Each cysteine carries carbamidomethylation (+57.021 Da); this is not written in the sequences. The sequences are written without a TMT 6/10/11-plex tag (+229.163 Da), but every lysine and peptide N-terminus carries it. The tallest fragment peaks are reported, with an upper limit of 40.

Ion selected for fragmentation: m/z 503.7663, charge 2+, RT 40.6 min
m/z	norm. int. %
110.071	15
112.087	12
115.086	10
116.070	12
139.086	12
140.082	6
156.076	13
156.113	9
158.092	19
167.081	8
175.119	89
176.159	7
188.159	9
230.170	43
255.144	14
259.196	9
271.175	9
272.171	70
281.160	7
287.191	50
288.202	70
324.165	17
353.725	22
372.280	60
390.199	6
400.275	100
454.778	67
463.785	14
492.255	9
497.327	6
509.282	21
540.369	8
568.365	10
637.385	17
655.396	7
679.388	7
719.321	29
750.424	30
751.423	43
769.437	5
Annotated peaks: 175.119 (y1) | 272.171 (y2) | 287.191 (b1) | 400.275 (b2) | 497.327 (b3) | 568.365 (b4) | 158.092 (y1-NH3) | 255.144 (y2-NH3) | 509.282 (y5-H3PO4) | 637.385 (b5-H3PO4) | 259.196 (a1) | 372.280 (a2) | 540.369 (a4) | 454.778 (parent-H3PO4^2+) | 112.087 (immonium R-NH3) | 230.170 (whole tag)
Best hit: GIPAS(+79.97)PR 0.99
Modifications: phosphorylation on S5
Calculated mass: 1005.5211 Da
Precursor mass error: -3.1 ppm
Backbone bonds with an ion: 6 of 6
Protein: Inositol-trisphosphate 3-kinase B (ITPKB, P27987)
Protein positions: 260-266
Organism: Homo sapiens
Neutral mass: 1005.518 Da
Order not fixed by the main ion series: none

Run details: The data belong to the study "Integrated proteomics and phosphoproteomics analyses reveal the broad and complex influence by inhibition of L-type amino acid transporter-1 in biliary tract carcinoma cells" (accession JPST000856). Source species: Homo sapiens. Recorded for this sample: strain: KKU-213; material: biliary tract cancer cells; extract: IMAC phosphopeptide enrichment. The protease used was trypsin. Instrument: Q Exactive.